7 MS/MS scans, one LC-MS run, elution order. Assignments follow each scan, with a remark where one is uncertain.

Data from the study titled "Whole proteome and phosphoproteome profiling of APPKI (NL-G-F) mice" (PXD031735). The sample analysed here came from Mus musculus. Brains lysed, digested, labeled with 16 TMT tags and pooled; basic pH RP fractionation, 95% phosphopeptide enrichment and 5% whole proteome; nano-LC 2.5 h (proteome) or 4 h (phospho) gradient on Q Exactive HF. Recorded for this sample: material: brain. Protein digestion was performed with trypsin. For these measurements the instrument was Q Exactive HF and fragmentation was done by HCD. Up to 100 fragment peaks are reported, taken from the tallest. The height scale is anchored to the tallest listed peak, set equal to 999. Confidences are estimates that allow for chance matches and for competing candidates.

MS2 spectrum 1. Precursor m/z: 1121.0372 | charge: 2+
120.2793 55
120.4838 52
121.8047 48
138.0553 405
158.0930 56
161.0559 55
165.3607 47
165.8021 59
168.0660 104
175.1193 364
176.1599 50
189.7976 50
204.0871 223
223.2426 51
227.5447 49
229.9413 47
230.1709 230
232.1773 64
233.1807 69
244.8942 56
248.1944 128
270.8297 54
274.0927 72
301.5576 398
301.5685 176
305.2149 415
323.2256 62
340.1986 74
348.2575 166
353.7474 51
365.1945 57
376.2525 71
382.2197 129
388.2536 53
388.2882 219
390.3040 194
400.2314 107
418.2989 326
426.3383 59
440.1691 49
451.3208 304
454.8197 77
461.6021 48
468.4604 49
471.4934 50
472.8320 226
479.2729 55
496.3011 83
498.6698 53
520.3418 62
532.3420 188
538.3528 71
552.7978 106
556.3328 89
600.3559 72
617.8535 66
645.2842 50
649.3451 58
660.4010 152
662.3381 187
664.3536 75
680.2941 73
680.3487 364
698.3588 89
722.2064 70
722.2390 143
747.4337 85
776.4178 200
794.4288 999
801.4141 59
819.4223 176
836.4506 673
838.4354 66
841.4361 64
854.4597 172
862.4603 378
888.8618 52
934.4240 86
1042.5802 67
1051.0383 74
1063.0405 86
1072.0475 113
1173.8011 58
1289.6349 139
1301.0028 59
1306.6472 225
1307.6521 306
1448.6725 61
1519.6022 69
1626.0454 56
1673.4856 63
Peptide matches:
* (+304.21)-LNQSDSIEDPNS(+79.97)PAGRR isolated at M+1: 85%
* something unlisted: 15%
Modifications: a TMTpro tag on the N-terminus and phosphorylation on S12
Monoisotopic mass: 2239.0555 Da
Share of listed intensity explained: 30%
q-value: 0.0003
Labelled peaks: 836.4506 y8-H3PO4; 305.2149 cleaved tag; 862.4603 b5; 175.1193 y1; 418.2989 b1; 1307.6521 b9 iso1; 1306.6472 b9; 390.3040 a1; 532.3420 b2; 660.4010 b3; 382.2197 internal PAGR; 556.3328 y5; 934.4240 y8; 747.4337 b4; 158.0930 y1-NH3

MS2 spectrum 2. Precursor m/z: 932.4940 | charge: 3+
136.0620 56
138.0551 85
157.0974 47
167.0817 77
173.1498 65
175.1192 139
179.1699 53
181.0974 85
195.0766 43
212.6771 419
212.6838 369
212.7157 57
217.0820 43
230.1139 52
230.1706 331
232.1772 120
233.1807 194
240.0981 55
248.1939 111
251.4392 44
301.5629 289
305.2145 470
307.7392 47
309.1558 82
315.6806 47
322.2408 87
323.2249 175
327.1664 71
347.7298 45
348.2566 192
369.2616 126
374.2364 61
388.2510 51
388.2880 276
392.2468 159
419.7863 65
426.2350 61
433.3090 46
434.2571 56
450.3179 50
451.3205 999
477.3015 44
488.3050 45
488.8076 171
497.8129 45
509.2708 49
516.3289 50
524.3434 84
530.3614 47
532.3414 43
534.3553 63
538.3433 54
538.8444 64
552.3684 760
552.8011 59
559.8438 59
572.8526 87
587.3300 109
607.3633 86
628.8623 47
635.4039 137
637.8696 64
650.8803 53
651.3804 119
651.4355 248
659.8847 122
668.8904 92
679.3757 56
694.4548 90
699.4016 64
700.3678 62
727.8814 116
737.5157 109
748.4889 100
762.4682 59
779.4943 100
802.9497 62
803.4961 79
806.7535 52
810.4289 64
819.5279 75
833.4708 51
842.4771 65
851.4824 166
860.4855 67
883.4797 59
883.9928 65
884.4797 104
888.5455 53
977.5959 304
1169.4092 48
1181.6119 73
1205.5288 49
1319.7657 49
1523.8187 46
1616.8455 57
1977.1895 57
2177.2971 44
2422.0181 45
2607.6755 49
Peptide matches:
* (+304.21)-K(+304.21)TSS(+79.97)VSSS(+79.97)PSTPTQVTK(+304.21) isolated at M+1: 25%
* (+304.21)-K(+304.21)TS(+79.97)SVSSS(+79.97)PSTPTQVTK(+304.21) isolated at M+1: 10%
* (+304.21)-K(+304.21)TSS(+79.97)VS(+79.97)SSPSTPTQVTK(+304.21) isolated at M+1: 10%
* (+304.21)-K(+304.21)TS(+79.97)S(+79.97)VSSSPSTPTQVTK(+304.21) isolated at M+1: 10%
* something unlisted: 45%
Labelled peaks (best match): 451.3205 y1; 552.3684 y2; 305.2145 cleaved tag; 977.5959 y6; 651.4355 y3; 369.2616 b1^2; 587.3300 b5-H2O^2; 737.5157 b1; 779.4943 y4; 309.1558 internal PTQ-H2O; 327.1664 internal PTQ; 419.7863 b2^2; 534.3553 y2-H2O; 802.9497 y13-H3PO4^2; 426.2350 internal PTQV; 762.4682 y4-NH3; 433.3090 y1-H2O; 497.8129 b4-H3PO4^2

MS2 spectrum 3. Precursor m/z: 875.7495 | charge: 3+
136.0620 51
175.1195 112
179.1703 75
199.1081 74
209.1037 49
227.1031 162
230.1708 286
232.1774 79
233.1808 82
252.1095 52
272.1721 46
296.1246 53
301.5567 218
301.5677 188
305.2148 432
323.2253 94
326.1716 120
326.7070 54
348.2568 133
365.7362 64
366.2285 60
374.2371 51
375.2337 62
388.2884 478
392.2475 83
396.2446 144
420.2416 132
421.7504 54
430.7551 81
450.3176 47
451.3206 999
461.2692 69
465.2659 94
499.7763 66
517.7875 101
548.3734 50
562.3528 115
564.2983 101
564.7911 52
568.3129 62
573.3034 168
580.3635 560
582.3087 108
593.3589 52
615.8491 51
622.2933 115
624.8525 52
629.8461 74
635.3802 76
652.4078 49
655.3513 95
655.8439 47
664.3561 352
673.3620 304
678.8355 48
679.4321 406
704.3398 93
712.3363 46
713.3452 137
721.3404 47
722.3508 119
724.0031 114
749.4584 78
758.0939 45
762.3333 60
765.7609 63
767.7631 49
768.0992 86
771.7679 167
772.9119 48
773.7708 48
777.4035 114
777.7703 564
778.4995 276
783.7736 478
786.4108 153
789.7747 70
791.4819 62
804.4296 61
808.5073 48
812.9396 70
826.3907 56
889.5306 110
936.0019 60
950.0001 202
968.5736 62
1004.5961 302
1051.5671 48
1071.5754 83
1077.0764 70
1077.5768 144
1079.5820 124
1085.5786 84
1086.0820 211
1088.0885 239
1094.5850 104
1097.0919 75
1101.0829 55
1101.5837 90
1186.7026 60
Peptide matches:
* (+304.21)-SSRRS(+79.97)S(+79.97)SELS(+79.97)PEVVEK(+304.21): 45%
* (+304.21)-SSRRS(+79.97)SS(+79.97)ELS(+79.97)PEVVEK(+304.21): 40%
* (+304.21)-SSRRSS(+79.97)S(+79.97)ELS(+79.97)PEVVEK(+304.21): 10%
Labelled peaks (best match): 451.3206 y1; 580.3635 y2; 305.2148 cleaved tag; 679.4321 y3; 1004.5961 y6; 778.4995 y4; 396.2446 b4^2; 326.1716 internal PEV; 622.2933 b8-H3PO4^2; 562.3528 y2-H2O; 889.5306 y5-H2O; 392.2475 b1; 430.7551 b5-H3PO4^2; 635.3802 b3; 461.2692 b2-H2O; 791.4819 b4; 1186.7026 y8-H3PO4; 762.3333 b10-H3PO4^2; 678.8355 b9-H3PO4^2

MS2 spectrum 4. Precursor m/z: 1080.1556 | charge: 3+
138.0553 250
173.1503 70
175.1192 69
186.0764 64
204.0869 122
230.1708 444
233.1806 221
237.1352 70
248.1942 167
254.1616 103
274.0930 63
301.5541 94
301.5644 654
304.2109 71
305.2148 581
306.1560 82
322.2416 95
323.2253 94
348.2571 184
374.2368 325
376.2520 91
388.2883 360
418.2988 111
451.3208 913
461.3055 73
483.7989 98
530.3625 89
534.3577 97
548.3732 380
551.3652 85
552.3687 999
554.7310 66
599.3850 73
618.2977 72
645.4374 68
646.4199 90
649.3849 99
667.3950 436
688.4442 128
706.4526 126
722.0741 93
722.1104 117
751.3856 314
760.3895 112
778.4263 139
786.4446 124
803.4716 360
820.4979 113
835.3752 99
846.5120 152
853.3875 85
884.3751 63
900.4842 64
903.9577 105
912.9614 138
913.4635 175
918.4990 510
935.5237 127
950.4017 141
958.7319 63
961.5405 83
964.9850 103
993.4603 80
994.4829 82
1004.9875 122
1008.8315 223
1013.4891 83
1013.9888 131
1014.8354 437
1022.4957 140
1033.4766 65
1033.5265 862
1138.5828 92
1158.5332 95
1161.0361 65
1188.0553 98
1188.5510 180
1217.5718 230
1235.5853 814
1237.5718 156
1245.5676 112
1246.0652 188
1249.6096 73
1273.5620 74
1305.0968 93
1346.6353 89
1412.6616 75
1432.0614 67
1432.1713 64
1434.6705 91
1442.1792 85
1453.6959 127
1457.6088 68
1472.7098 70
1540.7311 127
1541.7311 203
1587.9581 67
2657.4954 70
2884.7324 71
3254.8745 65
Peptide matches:
* (+304.21)-LNRDDDSDVHS(+79.97)PRYSFS(+79.97)DDTK(+304.21) isolated at M+1: 85%
* (+304.21)-LNRDDDSDVHS(+79.97)PRYS(+79.97)FSDDTK(+304.21) isolated at M+1: 10%
Modifications: a TMTpro tag on the N-terminus, phosphorylation on S11, phosphorylation on S17 and a TMTpro tag on K21
Monoisotopic mass: 3236.4310 Da
Share of listed intensity explained: 42%
Labelled peaks (best match): 552.3687 y2; 451.3208 y1; 1033.5265 b6; 1235.5853 b8; 305.2148 cleaved tag; 918.4990 b5; 667.3950 y3; 803.4716 b4; 751.3856 y10-H3PO4^2; 1217.5718 b8-H2O; 1541.7311 b11-H3PO4 iso1; 1022.4957 b15-H3PO4^2; 688.4442 b3; 1540.7311 b11-H3PO4; 1453.6959 b10-H2O; 786.4446 b4-NH3; 418.2988 b1; 649.3849 y3-H2O; 534.3577 y2-H2O; 618.2977 b8^2; 900.4842 b5-H2O

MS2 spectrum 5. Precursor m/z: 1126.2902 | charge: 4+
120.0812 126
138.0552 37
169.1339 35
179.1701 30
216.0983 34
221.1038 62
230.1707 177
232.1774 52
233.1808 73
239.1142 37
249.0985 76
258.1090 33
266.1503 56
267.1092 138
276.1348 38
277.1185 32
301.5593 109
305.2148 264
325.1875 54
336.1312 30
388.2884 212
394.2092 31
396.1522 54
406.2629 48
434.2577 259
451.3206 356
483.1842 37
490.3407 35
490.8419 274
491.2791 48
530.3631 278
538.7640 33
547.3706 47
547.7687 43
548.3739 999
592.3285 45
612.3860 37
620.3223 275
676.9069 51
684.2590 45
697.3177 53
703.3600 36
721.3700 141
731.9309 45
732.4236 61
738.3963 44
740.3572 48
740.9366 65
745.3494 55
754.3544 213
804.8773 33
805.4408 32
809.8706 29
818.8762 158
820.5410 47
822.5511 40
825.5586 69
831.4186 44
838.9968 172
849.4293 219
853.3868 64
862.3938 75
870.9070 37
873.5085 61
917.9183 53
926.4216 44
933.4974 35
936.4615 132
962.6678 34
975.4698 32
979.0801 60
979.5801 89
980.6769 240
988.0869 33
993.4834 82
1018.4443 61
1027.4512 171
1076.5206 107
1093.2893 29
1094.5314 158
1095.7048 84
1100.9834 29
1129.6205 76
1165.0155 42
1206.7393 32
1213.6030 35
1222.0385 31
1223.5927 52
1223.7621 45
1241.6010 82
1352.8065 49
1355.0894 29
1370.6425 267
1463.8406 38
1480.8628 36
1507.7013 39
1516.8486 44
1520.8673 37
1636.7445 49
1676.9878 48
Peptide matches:
* (+304.21)-EGETQSGTFEHESQSDFQNS(+79.97)QSPVQEQDK(+304.21)PK(+304.21) isolated at M+1: 90%
Modifications: a TMTpro tag on the N-terminus, phosphorylation on S20, a TMTpro tag on K29 and a TMTpro tag on K31
Monoisotopic mass: 4500.1176 Da
Share of listed intensity explained: 79%
Labelled peaks: 548.3739 y2; 451.3206 y1; 530.3631 y2-H2O; 620.3223 b3; 490.8419 y3^2; 1370.6425 b10; 305.2148 cleaved tag; 434.2577 b1; 980.6769 y3; 849.4293 b5; 754.3544 b11^2; 838.9968 y9^2; 1027.4512 b16^2; 818.8762 b12^2; 1094.5314 b8; 721.3700 b4; 267.1092 internal EH; 936.4615 b6; 120.0812 immonium F; 1076.5206 b8-H2O; 1095.7048 y4; 993.4834 b7; 1241.6010 b9; 249.0985 internal EH-H2O; 862.3938 b13^2; 740.9366 y7^2; 853.3868 b13-H2O^2; 1018.4443 b16-H2O^2; 873.5085 y10-H2O^2; 732.4236 y7-NH3^2; 745.3494 b11-H2O^2; 325.1875 internal PVQ; 396.1522 internal EHE; 697.3177 internal PVQEQD; 1223.5927 b9-H2O; 676.9069 y6^2; 1352.8065 y6; 1636.7445 b12; 1676.9878 y9; 406.2629 a1; 491.2791 b2; 592.3285 a3; 1223.7621 y5; 731.9309 y7-H2O^2; 926.4216 b14^2; 831.4186 b5-H2O; 1165.0155 b18^2; 1507.7013 b11; 1463.8406 y7-NH3; 276.1348 internal FQ; 612.3860 y5^2; 483.1842 internal EHES; 239.1142 internal EH-CO; 703.3600 b4-H2O; 1480.8628 y7; 1213.6030 a9; 216.0983 internal QS; 962.6678 y3-H2O; 258.1090 internal QE; 975.4698 b7-H2O; 805.4408 internal EQDK(+304.21); 1206.7393 y5-NH3; 277.1185 internal FE; 1222.0385 b19^2; 809.8706 b12-H2O^2; 1100.9834 b17^2

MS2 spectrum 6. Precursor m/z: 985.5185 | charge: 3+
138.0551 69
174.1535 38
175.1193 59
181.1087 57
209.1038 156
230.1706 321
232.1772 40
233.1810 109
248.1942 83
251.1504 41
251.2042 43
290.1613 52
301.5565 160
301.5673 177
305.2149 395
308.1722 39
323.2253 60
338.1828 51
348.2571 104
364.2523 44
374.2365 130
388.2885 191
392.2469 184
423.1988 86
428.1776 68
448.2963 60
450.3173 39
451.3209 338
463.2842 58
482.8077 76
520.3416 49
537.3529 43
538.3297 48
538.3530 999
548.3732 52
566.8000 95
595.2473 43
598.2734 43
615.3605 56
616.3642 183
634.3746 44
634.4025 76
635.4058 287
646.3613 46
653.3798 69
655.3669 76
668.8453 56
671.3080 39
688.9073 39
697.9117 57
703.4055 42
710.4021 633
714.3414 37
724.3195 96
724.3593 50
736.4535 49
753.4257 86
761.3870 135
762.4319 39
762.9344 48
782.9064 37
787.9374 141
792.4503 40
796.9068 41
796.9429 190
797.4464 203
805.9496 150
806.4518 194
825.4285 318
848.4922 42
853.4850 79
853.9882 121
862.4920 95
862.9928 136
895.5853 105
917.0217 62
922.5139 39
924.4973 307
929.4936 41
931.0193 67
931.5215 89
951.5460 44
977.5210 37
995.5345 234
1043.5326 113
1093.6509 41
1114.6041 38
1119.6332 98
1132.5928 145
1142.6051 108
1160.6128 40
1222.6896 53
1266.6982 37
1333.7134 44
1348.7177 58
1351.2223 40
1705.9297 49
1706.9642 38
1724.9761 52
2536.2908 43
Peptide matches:
* (+304.21)-SAK(+304.21)S(+79.97)EESLTSLHAVDGDSK(+304.21) isolated at M+1: 98%
Modifications: a TMTpro tag on the N-terminus, a TMTpro tag on K3, phosphorylation on S4 and a TMTpro tag on K19
Monoisotopic mass: 2952.5263 Da
Share of listed intensity explained: 49%
Labelled peaks: 538.3530 y2; 710.4021 y4; 305.2149 cleaved tag; 451.3209 y1; 825.4285 y5; 924.4973 y6; 995.5345 y7; 806.4518 b10-H3PO4^2 iso1; 392.2469 b1; 805.9496 b10-H3PO4^2; 1132.5928 y8; 862.9928 b11-H3PO4^2 iso1; 895.5853 b3; 566.8000 y8^2; 862.4920 b11-H3PO4^2; 931.5215 b12-H3PO4^2 iso1; 423.1988 internal HAVD; 482.8077 b4-H3PO4^2; 655.3669 b7-H3PO4^2; 653.3798 y3; 931.0193 b12-H3PO4^2; 448.2963 b3^2; 463.2842 b2; 1222.6896 b6-H3PO4; 338.1828 internal SLH; 520.3416 y2-H2O; 762.9344 b9-H3PO4^2 iso1; 364.2523 a1; 1093.6509 b5-H3PO4; 762.4319 b9-H3PO4^2; 308.1722 internal HAV; 977.5210 y7-H2O

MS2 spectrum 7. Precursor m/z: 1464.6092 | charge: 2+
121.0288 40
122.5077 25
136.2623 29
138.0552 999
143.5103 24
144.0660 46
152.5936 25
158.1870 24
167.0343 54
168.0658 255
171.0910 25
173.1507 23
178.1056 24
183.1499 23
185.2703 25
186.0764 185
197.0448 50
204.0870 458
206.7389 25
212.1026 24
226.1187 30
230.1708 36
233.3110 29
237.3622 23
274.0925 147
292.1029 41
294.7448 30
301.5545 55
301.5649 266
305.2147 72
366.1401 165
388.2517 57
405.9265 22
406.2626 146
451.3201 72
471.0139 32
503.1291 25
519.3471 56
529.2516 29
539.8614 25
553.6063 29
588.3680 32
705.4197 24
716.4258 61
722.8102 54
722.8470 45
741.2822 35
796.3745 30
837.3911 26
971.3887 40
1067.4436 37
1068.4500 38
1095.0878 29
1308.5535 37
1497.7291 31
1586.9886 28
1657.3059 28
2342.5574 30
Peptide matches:
* [+304.2071]-TLS[+79.9663]QSSESGTLPSGPPGHTM[+15.9949]EVS[+79.9663]C[+58.0055] isolated at M+1: 30%
* [+304.2071]-TLS[+79.9663]QSSESGTLPSGPPGHT[+79.9663]M[+15.9949]EVSC[+58.0055] isolated at M+1: 10%
* something unlisted: 60%
Labelled peaks (best match): 406.2626 b1; 305.2147 cleaved tag; 716.4258 b4-H3PO4; 519.3471 b2; 588.3680 b3-H3PO4